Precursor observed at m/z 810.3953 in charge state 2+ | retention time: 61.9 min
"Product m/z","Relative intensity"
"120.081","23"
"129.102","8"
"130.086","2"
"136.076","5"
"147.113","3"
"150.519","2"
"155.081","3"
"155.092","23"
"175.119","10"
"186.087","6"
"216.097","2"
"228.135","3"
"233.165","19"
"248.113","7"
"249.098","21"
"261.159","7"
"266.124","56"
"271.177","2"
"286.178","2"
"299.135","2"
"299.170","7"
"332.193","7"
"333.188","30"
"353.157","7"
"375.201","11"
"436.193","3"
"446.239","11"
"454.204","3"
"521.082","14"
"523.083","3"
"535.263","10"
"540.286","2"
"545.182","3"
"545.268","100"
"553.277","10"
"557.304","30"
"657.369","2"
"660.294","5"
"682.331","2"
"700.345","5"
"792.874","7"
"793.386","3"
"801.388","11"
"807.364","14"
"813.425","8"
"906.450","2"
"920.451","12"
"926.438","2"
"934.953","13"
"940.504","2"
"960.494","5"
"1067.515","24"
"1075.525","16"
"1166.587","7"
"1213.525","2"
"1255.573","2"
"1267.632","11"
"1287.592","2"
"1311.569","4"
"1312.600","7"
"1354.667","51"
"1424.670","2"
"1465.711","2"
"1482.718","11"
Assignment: HQSTVFLFDPDTGR (confident)
Modified residues: none | Formula: C72H106N20O23 | Theoretical neutral mass: 1618.7740 Da | Protein: Iminosuccinate reductase (bhcD, A1B8Z0) | Taxon: Paracoccus denitrificans | Termini: one end was not made by the enzyme | Order not fixed by the main ion series: P10-D11, T12-G13
Fragment ions:
120.081 imm. F
175.119 y1
216.097 QS internal
233.165 FL-CO internal
248.113 b2-H2O
249.098 b2-NH3
261.159 FL internal
266.124 b2
333.188 y3
353.157 b3
436.193 b4-H2O
454.204 b4
535.263 b5-H2O
545.268 y5
553.277 b5
660.294 y6
682.331 b6-H2O
700.345 b6
801.388 precursor-H2O++
807.364 y7
813.425 b7
920.451 y8
960.494 b8
1067.515 y9
1075.525 b9
1166.587 y10
1267.632 y11
1287.592 b11
1354.667 y12
1482.718 y13

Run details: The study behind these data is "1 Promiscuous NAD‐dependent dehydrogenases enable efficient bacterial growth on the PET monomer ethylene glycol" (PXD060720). Sample organism: Paracoccus denitrificans SD1. Experimental condition: material: cells. The enzyme used for digestion was trypsin. Instrument = Orbitrap Exploris 480; fragmentation = HCD.